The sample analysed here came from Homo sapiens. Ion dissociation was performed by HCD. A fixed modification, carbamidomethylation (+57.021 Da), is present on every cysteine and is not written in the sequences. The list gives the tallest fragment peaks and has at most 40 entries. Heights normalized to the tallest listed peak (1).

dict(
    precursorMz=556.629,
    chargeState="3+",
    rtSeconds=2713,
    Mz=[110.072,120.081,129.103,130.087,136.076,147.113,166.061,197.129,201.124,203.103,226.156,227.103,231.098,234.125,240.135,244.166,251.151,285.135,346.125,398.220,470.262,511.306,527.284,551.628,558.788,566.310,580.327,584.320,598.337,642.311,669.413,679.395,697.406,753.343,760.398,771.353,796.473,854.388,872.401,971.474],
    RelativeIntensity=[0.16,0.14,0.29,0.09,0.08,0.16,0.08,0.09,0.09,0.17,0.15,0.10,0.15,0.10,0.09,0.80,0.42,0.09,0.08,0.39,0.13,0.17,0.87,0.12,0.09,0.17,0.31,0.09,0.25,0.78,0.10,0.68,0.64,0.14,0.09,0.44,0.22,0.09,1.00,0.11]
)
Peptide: LHFLSVVTEDGPEPK
ID confidence: 99%
Mods: none
Theoretical neutral mass: 1666.8566 Da
Intensity explained: 90%
Cleavages seen: 12 of 14
Source protein: Zinc finger protein 232 (ZNF232, Q9UNY5)
Species: Homo sapiens
Observed mass: 1666.865 Da
Order taken from the database: L1-H2, P12-E13
Fragment matches: 147.113 (y1); 244.166 (y2); 470.262 (y4); 527.284 (y5); 642.311 (y6); 771.353 (y7); 872.401 (y8); 971.474 (y9); 251.151 (b2); 398.220 (b3); 511.306 (b4); 598.337 (b5); 697.406 (b6); 796.473 (b7); 129.103 (y1-H2O); 130.087 (y1-NH3); 226.156 (y2-H2O); 753.343 (y7-H2O); 854.388 (y8-H2O); 580.327 (b5-H2O); 679.395 (b6-H2O); 669.413 (a6); 201.124 (LS internal); 203.103 (TE-CO internal); 227.103 (PE internal); 231.098 (TE internal); 285.135 (HF internal); 346.125 (TED internal); 110.072 (immonium H); 120.081 (immonium F)